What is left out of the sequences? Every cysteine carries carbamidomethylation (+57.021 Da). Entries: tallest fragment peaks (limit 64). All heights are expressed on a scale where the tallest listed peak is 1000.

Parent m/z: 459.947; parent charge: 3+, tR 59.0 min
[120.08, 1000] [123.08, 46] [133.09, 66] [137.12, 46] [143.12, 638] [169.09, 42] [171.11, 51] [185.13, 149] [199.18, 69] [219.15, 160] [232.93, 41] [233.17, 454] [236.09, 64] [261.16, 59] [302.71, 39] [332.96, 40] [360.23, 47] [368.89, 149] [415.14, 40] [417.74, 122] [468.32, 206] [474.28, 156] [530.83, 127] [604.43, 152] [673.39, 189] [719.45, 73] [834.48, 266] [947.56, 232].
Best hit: GLFIIDDK[Label:13C(6)15N(2)]GILR[Label:13C(6)15N(4)] [confident]
Elemental formula: C51[13C]12H106N10[15N]6O17
Calculated mass: 1376.8147 Da
Intensity explained: 80%
Cleavages seen: 8 of 11
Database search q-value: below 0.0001
Order not shown by the fragments: G1-L2, G9-L11
Annotation: 185.13 (y1); 468.32 (y4); 604.43 (y5); 302.71 (y5^2+); 719.45 (y6); 360.23 (y6^2+); 834.48 (y7); 417.74 (y7^2+); 947.56 (y8); 474.28 (y8^2+); 530.83 (y9^2+); 171.11 (b2); 143.12 (a2); 233.17 (internal-LF-CO); 261.16 (internal-LF); 120.08 (F immonium)

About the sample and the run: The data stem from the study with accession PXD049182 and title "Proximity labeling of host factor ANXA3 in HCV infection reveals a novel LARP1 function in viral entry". Sample details: organism: Homo sapiens; hepatitis C virus; strain: Huh7.5; material: cell lysate streptavidin pull-down; extract: biotinylated proteins, streptavidin enrichment, in-gel trypsin digest. Protein digestion was performed with trypsin. The measurements used Q Exactive as the mass spectrometer and HCD for fragmentation.